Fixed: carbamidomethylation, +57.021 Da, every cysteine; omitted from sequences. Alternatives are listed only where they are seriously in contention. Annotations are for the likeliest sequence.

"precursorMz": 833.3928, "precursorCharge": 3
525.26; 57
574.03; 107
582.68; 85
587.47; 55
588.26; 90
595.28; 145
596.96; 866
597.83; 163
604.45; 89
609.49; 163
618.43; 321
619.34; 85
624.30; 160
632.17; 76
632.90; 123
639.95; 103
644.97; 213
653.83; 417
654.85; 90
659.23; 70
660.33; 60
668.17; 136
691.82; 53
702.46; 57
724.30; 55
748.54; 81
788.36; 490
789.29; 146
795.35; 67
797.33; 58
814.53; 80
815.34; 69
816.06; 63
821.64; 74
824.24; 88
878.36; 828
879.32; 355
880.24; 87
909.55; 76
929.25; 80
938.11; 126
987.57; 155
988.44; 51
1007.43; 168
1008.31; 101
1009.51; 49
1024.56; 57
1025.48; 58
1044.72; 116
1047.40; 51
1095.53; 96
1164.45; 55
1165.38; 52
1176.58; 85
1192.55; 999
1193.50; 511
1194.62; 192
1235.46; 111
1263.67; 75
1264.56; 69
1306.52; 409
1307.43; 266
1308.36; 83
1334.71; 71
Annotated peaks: 525.26: y4, 624.30: y5 +V, 909.55: y8 +DGI, 1024.56: y9 +D, 1095.53: y10 +A, 1192.55: y11 +P, 596.96: y11(2+), 1263.67: y12 +A, 632.17: y12(2+), 1334.71: y13 +A, 668.17: y13(2+), 1164.45: b10, 582.68: b10(2+), 1235.46: b11 +A, 618.43: b11(2+), 1306.52: b12 +A, 653.83: b12(2+), 795.35: b15(2+) +PAD, 938.11: b18(2+) +DGI, 987.57: b19(2+) +V, 1044.72: b20(2+) +N, 1007.43: y9-NH3, 1047.40: b9-H2O, 644.97: b12-H2O(2+), 1008.31: y9-NH3+i, 1193.50: y11+i, 1264.56: y12+i, 1307.43: b12+i
Peptide candidates:
* FDAEKEDETVAAPADDGIVNTYK (very likely)
Modifications: none | Calculated monoisotopic mass: 2497.1496 Da | Bonds covered: 9 of 22 | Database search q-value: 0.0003 | Organism: Ceratopteris richardii | Measured neutral mass: 2497.157 Da | Order not fixed by the main ion series: F1-V10, D16-I18, T21-K23

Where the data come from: Organism(s): Ceratopteris richardii. Experimental condition: run type: fraction series; material: frond extract; extract: native extract, size exclusion chromatography. The proteins were cleaved with trypsin. The instrument used was Orbitrap Fusion. MS2 resolution: low (0.5 m/z tolerance).